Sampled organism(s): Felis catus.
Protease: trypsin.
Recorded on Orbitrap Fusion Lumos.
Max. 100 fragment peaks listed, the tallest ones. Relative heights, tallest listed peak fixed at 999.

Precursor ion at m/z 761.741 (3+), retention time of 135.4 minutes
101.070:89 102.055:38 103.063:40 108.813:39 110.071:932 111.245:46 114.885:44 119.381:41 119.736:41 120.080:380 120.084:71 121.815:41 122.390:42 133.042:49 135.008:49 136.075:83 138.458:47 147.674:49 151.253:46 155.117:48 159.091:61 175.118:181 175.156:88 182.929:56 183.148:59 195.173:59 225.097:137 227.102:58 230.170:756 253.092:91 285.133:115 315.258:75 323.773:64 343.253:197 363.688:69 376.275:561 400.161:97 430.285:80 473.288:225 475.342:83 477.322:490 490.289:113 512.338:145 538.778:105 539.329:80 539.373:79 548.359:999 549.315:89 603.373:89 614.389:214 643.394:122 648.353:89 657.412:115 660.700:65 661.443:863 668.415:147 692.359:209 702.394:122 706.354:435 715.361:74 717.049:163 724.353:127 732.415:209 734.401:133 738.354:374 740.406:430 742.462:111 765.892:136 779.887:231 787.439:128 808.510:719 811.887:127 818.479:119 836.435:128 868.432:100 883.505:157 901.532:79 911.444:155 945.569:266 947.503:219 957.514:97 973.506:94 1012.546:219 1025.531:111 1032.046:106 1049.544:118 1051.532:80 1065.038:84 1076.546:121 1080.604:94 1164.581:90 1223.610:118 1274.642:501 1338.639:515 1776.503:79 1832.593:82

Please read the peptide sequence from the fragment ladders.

Since the precursor at m/z 761.741 has charge 3+, its neutral mass is 2282.201 Da.

With water plus a proton (19.018) as the starting point, the y ladder from the C-terminus reads:
y1 376.275: +357.257 = K(+229.16)
y2 477.322: +101.047 = T
y3 548.359: +71.037 = A
y4 661.443: +113.084 = L/I
y5 808.510: +147.067 = F
y6 945.569: +137.059 = H
Last y ion to whole peptide (MH+): 1337.64 = an unresolved gap

Reading from the N-terminal end, the b series starts at a proton (1.007):
b1 343.253: +342.246 = L/I with the terminal +229.16
b2 490.289: +147.036 = M(+15.99)
b3 603.373: +113.084 = L/I
b4 732.415: +129.042 = E
b6 947.503: +215.088 = possibly N + T, or Q + S (order not shown)
b7 1076.546: +129.043 = E
b8 1223.610: +147.064 = F
b9 1338.639: +115.029 = D

These singly charged ions give only part of the sequence: (+229.16)-LM(+15.99)LE<gap 215.088>EFDHFLATK(+229.16). Mass does not tell L from I, so L stands for either.

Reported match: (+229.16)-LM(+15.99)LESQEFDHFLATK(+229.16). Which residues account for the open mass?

SQ accounts for the 215.088 gap (calc. 215.091).
Total: 2282.202 Da calculated, 2282.201 Da from the precursor.

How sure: 0.99
Assignments:
ion	m/z
y1 +K(+229.16)	376.275
y2 +T	477.322
y3 +A	548.359
y4 +L	661.443
y5 +F	808.510
y6 +H	945.569
y6²⁺	473.288
b1 +(+229.16)-L	343.253
b2 +M(+15.99)	490.289
b3 +L	603.373
b4 +E	732.415
b6 +SQ	947.503
b7 +E	1076.546
b8 +F	1223.610
b9 +D	1338.639
b10²⁺ +H	738.354
b11²⁺ +F	811.887
b12²⁺ +L	868.432
b3-CH4SO	539.373
b4-CH4SO	668.415
b6-CH4SO	883.505
b7-CH4SO	1012.546
b9-CH4SO	1274.642
a1	315.258
p-CH4SO³⁺	740.406
int(DH-CO)	225.097
int(DH)	253.092
int(HF)	285.133
int(FDH)	400.161
imm Q	101.070
imm E	102.055
imm H	110.071
imm F	120.080
intact tag	230.170